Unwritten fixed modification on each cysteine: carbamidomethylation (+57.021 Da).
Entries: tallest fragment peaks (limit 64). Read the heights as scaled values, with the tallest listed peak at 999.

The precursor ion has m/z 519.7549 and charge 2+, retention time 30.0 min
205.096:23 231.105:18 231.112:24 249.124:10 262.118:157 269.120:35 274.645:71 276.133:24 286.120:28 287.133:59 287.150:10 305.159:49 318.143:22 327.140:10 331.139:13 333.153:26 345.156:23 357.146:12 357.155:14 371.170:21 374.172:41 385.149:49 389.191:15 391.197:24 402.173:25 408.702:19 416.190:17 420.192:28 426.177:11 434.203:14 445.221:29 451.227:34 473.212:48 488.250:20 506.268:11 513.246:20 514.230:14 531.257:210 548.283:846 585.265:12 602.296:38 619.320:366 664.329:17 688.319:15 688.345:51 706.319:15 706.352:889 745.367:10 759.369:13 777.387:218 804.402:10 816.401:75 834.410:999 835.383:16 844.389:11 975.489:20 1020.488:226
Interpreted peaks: 205.096 b2 | 262.118 b3 | 276.133 internal FGA | 287.133 y2-NH3 | 305.159 a4 | 333.153 b4 | 374.172 internal PFE | 389.191 y7++ | 402.173 b5-H2O | 408.702 y8-H2O++ | 420.192 b5 | 434.203 y3-NH3 | 451.227 y3 | 473.212 b6-H2O | 531.257 y4-NH3 | 548.283 y4 | 602.296 y5-NH3 | 619.320 y5 | 688.345 y6-H2O | 706.352 y6 | 759.369 y7-H2O | 777.387 y7 | 816.401 y8-H2O | 834.410 y8
Likeliest peptide: GFGASAPFER
Est. probability: 0.99
Competing matches: none close
Cleavages seen: 6 of 9; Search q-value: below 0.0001; Organism: Caulobacter vibrioides; Observed mass: 1037.495 Da

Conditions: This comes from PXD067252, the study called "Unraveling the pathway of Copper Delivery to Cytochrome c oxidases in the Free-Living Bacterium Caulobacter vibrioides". The sample comes from Caulobacter vibrioides NA1000. Experimental condition: strain: NA1000; material: whole cells. Proteolysis was carried out with trypsin. The peptides were measured on timsTOF Pro.